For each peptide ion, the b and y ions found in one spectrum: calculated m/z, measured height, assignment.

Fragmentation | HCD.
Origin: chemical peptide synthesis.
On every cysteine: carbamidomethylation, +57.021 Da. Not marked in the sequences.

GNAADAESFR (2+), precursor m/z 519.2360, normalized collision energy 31
BEGIN PEAKS
172.072/50 <b2>
175.119/9 <y1>
243.109/38 <b3>
314.146/4 <b4>
322.187/5 <y2>
409.219/24 <y3>
538.262/18 <y4>
609.299/47 <y5>
724.326/100 <y6>
795.363/61 <y7>
866.400/39 <y8>
END PEAKS

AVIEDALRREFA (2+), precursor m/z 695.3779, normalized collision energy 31
BEGIN PEAKS
171.113/24 <b2>
237.123/6 <y2>
284.197/11 <b3>
396.230/3 <y6++>
413.239/4 <b4>
431.748/100 <y7++>
489.262/28 <y8++>
512.799/10 <b9++>
522.267/7 <y4>
528.266/4 <b5>
553.783/3 <y9++>
577.320/31 <b10++>
599.304/3 <b6>
610.325/12 <y10++>
650.854/10 <b11++>
659.859/90 <y11++>
678.368/3 <y5>
862.489/2 <y7>
868.489/3 <b8>
977.516/2 <y8>
1106.559/3 <y9>
END PEAKS

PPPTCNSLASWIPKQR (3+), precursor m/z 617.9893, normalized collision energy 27
BEGIN PEAKS
175.119/10 <y1>
195.113/10 <b2>
264.666/20 <y4++>
321.208/5 <y5++>
414.248/5 <y6++>
457.764/5 <y7++>
493.283/5 <y8++>
528.325/100 <y4>
641.409/15 <y5>
754.319/10 <b7>
827.489/10 <y6>
829.428/35 <y14++>
867.403/5 <b8>
877.954/10 <y15++>
914.521/15 <y7>
938.440/10 <b9>
985.558/10 <y8>
1025.472/15 <b10>
1211.551/10 <b11>
END PEAKS

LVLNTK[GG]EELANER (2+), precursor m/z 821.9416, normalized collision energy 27
BEGIN PEAKS
175.119/13 <y1>
213.160/41 <b2>
326.244/15 <b3>
418.204/19 <y3>
440.287/10 <b4>
489.242/27 <y4>
551.778/10 <y8++>
602.302/42 <y9++>
659.323/37 <y10++>
715.865/100 <y11++>
731.368/25 <y6>
860.411/57 <y7>
1102.549/50 <y8>
1203.596/30 <y9>
1317.639/51 <y10>
1430.723/20 <y11>
END PEAKS

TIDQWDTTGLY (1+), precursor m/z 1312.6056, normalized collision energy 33
BEGIN PEAKS
215.139/100 <b2>
330.166/63 <b3>
458.225/77 <b4>
644.304/73 <b5>
759.331/45 <b6>
860.378/30 <b7>
961.426/19 <b8>
1018.448/22 <b9>
END PEAKS

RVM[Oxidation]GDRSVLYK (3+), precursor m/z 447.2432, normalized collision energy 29
BEGIN PEAKS
147.113/36 <y1>
310.176/17 <y2>
366.185/5 <b6++>
383.235/9 <y6++>
409.701/5 <b7++>
423.260/3 <y3>
459.235/33 <b8++>
460.234/3 <b4>
515.777/100 <b9++>
522.329/1 <y4>
575.261/5 <b5>
592.311/2 <y10++>
597.308/80 <b10++>
609.361/3 <y5>
END PEAKS

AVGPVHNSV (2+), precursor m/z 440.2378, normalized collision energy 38
BEGIN PEAKS
118.086/11 <y1>
171.113/66 <b2>
205.118/12 <y2>
228.134/8 <b3>
319.161/11 <y3>
326.674/8 <y6++>
355.185/1 <y7++>
456.220/100 <y4>
555.289/11 <y5>
561.314/1 <b6>
652.341/10 <y6>
709.363/40 <y7>
END PEAKS

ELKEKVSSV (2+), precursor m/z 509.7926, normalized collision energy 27
BEGIN PEAKS
118.086/21 <y1>
205.118/54 <y2>
243.134/22 <b2>
292.150/26 <y3>
371.229/6 <b3>
388.729/100 <y7++>
391.219/7 <y4>
407.737/3 <b7++>
445.271/100 <y8++>
451.253/64 <b8++>
500.271/13 <b4>
519.314/31 <y5>
628.366/5 <b5>
648.356/85 <y6>
727.435/21 <b6>
776.451/99 <y7>
814.467/13 <b7>
889.535/3 <y8>
END PEAKS

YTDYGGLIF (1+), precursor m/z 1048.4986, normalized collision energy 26
BEGIN PEAKS
265.118/12 <b2>
279.170/8 <y2>
380.145/36 <b3>
543.209/10 <b4>
600.230/10 <b5>
657.251/36 <b6>
770.336/100 <b7>
883.420/30 <b8>
END PEAKS

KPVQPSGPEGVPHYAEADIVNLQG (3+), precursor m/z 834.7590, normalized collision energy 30
BEGIN PEAKS
204.098/44 <y2>
226.155/5 <b2>
317.182/14 <y3>
325.223/7 <b3>
431.225/5 <y4>
453.282/9 <b4>
538.790/5 <b11++>
637.367/2 <b6>
655.846/9 <b13++>
694.388/5 <b7>
737.378/12 <b14++>
772.896/12 <b15++>
837.418/16 <b16++>
872.936/7 <b17++>
920.484/5 <b9>
930.450/100 <b18++>
977.505/2 <b10>
986.992/49 <b19++>
1036.526/19 <b20++>
1076.573/28 <b11>
1093.547/16 <b21++>
1150.089/2 <b22++>
END PEAKS

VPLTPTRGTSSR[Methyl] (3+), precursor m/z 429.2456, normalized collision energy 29
BEGIN PEAKS
189.135/2 <y1>
197.128/4 <b2>
438.238/43 <y8++>
488.762/89 <y9++>
521.268/2 <y5>
545.304/100 <y10++>
593.831/79 <y11++>
END PEAKS

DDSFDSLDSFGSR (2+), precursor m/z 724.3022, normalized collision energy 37
BEGIN PEAKS
175.119/19 <y1>
231.061/75 <b2>
262.151/6 <y2>
318.093/32 <b3>
319.172/22 <y3>
465.162/4 <b4>
466.241/18 <y4>
553.273/100 <y5>
668.300/63 <y6>
781.384/31 <y7>
868.416/78 <y8>
983.443/78 <y9>
1130.511/17 <y10>
1217.543/7 <y11>
END PEAKS

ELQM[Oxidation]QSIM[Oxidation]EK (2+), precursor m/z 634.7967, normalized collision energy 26
BEGIN PEAKS
147.113/17 <y1>
243.134/15 <b2>
276.155/27 <y2>
371.193/16 <b3>
376.186/3 <y6++>
423.191/76 <y3>
449.704/20 <y7++>
513.733/82 <y8++>
518.228/8 <b4>
536.275/34 <y4>
570.275/16 <y9++>
623.307/100 <y5>
646.286/4 <b5>
751.365/72 <y6>
846.403/2 <b7>
898.401/95 <y7>
993.438/3 <b8>
1026.459/31 <y8>
END PEAKS

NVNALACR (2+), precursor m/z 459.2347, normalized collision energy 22
BEGIN PEAKS
175.119/1 <y1>
214.119/35 <b2>
328.162/6 <b3>
335.150/3 <y2>
352.679/2 <y6++>
399.199/8 <b4>
402.213/4 <y7++>
406.187/16 <y3>
512.283/2 <b5>
519.271/17 <y4>
590.308/18 <y5>
704.351/100 <y6>
803.419/1 <y7>
END PEAKS